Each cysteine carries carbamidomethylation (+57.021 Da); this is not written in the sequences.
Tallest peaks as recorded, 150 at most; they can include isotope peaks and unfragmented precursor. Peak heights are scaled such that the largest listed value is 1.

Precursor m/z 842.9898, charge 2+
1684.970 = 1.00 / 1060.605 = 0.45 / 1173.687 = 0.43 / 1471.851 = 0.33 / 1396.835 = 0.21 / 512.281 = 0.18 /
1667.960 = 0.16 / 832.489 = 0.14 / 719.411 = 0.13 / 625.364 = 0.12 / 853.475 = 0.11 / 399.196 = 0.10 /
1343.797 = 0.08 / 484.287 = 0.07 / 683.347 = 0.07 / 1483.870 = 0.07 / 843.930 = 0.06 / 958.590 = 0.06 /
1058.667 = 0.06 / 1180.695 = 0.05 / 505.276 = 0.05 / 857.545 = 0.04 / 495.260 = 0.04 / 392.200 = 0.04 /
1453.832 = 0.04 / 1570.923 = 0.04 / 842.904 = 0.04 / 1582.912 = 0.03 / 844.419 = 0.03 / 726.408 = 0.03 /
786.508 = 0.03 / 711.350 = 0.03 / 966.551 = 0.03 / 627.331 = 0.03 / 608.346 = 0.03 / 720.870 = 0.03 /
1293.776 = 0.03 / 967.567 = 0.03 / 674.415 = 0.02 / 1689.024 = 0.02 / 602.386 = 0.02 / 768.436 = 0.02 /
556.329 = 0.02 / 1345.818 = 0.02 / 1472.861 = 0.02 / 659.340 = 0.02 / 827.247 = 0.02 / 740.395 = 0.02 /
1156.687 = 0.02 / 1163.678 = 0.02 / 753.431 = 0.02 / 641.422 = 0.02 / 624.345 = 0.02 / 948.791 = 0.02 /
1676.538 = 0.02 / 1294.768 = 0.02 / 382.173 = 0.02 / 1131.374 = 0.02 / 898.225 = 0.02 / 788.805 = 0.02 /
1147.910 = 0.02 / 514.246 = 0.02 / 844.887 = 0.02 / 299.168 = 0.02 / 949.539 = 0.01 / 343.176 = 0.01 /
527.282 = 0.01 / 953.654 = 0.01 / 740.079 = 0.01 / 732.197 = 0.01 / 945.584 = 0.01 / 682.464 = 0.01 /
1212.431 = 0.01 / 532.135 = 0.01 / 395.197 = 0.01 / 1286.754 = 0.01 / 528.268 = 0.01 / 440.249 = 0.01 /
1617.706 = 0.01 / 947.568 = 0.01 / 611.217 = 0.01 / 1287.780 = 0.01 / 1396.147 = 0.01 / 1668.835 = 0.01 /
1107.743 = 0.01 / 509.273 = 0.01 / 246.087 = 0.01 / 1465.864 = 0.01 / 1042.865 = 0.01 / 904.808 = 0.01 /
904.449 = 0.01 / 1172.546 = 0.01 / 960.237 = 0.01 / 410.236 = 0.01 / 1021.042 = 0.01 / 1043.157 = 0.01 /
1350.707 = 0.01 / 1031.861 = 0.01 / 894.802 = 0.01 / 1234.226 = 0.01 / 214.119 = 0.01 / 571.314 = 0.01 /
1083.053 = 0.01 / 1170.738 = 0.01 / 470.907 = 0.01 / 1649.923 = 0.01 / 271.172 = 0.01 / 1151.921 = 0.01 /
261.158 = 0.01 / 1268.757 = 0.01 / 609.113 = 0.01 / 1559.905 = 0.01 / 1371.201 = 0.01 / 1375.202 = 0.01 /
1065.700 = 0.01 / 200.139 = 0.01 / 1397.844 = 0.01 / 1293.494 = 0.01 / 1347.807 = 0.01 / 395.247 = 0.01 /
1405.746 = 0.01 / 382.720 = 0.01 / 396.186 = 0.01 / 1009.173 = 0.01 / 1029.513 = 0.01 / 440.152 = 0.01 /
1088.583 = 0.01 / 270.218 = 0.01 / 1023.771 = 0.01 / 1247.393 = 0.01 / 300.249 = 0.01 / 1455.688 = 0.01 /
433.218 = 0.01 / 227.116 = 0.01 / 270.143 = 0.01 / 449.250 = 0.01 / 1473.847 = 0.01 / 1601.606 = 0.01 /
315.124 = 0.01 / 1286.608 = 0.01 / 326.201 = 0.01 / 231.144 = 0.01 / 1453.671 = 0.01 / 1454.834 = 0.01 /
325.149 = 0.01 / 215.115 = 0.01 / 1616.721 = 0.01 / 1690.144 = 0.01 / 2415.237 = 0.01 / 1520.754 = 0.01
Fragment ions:
261.158,y2
392.200,y3
505.276,y4
719.411,y5
832.489,y6
945.584,y7
1060.605,y8
1173.687,y9
1286.754,y10
1343.797,y11
1471.851,y12
1570.923,y13
214.119,b2
399.196,b4
512.281,b5
625.364,b6
740.395,b7
853.475,b8
966.551,b9
1180.695,b10
1293.776,b11
1156.687,y9-17
1268.757,y10-18
1453.832,y12-18
325.149,b3-17
382.173,b4-17
495.260,b5-17
608.346,b6-17
949.539,b9-17
1163.678,b10-17
484.287,a5
1684.970,prec
299.168,internal QGI
556.329,internal DILK[+86.0368]
1294.768,b11 iso1
1454.834,y12-18 iso1
1472.861,y12 iso1
Peptide matches:
- NVQGIIDILK[+86.0368]IMNK 90%
Chemical formula: C75H133N19O22S | Calculated mass: 1683.9593 Da | Error: +3.4 ppm | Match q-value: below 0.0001 | Order taken from the database: N13-K14

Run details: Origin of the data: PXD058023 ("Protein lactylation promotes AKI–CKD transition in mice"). Biological source: Mus musculus. Sample details: material: kidney. Enzyme used for proteolysis: trypsin. The instrument was timsTOF Pro. These are deconvoluted peaks, so an ion of higher charge, the precursor included, can appear at its 1+ m/z.